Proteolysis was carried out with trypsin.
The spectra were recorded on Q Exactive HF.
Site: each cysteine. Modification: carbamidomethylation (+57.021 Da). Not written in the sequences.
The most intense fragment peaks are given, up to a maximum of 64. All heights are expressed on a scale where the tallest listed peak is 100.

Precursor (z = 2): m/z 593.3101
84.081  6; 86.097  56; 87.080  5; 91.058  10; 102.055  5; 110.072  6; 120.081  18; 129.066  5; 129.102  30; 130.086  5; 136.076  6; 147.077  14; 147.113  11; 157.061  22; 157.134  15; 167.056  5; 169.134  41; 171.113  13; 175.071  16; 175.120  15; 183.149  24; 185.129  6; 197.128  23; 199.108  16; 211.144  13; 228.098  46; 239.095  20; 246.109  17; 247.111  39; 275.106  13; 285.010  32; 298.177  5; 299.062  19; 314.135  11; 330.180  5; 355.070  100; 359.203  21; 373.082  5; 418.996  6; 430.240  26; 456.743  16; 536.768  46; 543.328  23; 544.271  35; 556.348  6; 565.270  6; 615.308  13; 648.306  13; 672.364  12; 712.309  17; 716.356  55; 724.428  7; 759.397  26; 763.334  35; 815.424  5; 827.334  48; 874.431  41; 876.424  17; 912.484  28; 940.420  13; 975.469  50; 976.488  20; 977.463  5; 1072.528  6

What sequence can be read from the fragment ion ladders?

A neutral mass of 1184.606 Da follows from the precursor at m/z 593.3101 with charge 2+.

y series, read from the C-terminus, starting from water plus a proton (19.018):
y? 359.203: +340.185 = a gap (residues unknown)
y? 430.240: +71.037 = A
y? 543.328: +113.088 = L/I
y? 672.364: +129.036 = E
y? 759.397: +87.033 = S
y? 874.431: +115.034 = D
y? 975.469: +101.038 = T
y? 1072.528: +97.059 = P
From: last y ion; to: whole peptide (MH+); difference: 113.08 = L/I

Putting the steps together: LPTDSELA<gap 340.185>. This is not a full sequence. Read L as L or I.

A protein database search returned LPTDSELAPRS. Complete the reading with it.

- PRS: calculated 340.186, observed 340.185
Calculated mass 1184.604 Da; observed 1184.606 Da.

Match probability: 99%
Assigned peaks: 86.10 -> immonium L/I | 102.06 -> immonium E | 183.15 -> a2 | 211.14 -> b2 | 314.14 -> internal PTD | 359.20 -> y3 | 430.24 -> y4 | 536.77 -> y10++ | 543.33 -> y5 | 672.36 -> y6 | 759.40 -> y7 | 874.43 -> y8 | 975.47 -> y9 | 1072.53 -> y10